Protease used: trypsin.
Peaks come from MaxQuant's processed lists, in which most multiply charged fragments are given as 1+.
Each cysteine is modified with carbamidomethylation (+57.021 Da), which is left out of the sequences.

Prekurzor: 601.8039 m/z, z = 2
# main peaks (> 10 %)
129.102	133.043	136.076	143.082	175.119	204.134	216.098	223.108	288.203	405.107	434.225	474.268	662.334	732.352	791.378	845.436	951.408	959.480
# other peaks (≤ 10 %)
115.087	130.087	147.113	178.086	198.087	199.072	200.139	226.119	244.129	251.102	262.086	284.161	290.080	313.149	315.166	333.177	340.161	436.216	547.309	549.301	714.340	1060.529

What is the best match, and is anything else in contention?
AATNIEEGELR (0.99)

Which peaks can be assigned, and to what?
175.12 y1, 288.20 y2, 474.27 y4, 732.35 y6, 845.44 y7, 959.48 y8, 1060.53 y9, 143.08 b2, 244.13 b3, 714.34 y6-H2O, 226.12 b3-H2O, 340.16 b4-H2O, 115.09 a2

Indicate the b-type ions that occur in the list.
b2 and b3.

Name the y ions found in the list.
y1, y2, y4, y6, y7, y8 and y9.